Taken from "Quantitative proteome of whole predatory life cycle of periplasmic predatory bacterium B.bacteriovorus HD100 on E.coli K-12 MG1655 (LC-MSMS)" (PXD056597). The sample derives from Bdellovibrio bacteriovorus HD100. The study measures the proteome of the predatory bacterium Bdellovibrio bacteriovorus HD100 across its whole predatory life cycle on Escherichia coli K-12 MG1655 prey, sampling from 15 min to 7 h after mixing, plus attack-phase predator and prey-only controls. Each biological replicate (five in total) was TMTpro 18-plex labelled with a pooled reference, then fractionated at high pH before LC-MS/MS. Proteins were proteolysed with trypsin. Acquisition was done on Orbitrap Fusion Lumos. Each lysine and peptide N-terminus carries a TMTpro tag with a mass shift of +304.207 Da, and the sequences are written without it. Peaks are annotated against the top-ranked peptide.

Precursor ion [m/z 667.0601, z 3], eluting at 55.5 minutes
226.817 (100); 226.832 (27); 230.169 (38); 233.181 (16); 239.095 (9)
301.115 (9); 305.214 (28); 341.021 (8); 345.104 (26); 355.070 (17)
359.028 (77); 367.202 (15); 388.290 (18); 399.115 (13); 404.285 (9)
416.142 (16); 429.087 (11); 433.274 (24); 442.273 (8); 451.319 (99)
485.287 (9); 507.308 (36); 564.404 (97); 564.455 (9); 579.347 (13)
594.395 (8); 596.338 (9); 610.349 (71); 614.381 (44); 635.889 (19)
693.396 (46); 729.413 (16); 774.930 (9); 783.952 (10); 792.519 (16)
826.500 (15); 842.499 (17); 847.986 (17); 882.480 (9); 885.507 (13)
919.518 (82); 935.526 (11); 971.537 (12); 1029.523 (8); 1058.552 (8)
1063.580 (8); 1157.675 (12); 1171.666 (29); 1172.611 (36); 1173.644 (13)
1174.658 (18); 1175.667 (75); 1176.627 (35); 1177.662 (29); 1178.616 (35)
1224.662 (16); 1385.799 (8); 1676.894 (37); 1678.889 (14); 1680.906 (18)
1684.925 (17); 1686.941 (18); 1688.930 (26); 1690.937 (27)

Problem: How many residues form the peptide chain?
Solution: Peptide length = 8 residues.

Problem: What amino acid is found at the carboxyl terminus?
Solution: K = lysine.

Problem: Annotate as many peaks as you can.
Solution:
m/z 451.32: y(1)+ +K
m/z 614.38: y(2)+ +Y
m/z 729.41: y(3)+ +D
m/z 842.50: y(4)+ +L
m/z 971.54: y(5)+ +E
m/z 783.95: y(7)++ +YK
m/z 433.27: b(1)+ +Q
m/z 596.34: b(2)+ +Y
m/z 1157.68: b(4)+ +KE
m/z 579.35: b(4)++
m/z 635.89: b(5)++ +L
m/z 1385.80: b(6)+ +D
m/z 693.40: b(6)++
m/z 774.93: b(7)++ +Y
m/z 305.21: tag ion

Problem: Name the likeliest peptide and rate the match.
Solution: QYKELDYK 0.99

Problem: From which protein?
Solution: Uncharacterized protein (Bd2927, Q6MJ56), residues 308 to 315.

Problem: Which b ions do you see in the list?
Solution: b1, b2, b4, b5, b6 and b7.

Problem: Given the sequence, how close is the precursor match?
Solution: Computed m/z 667.0609, giving -1.1 ppm error.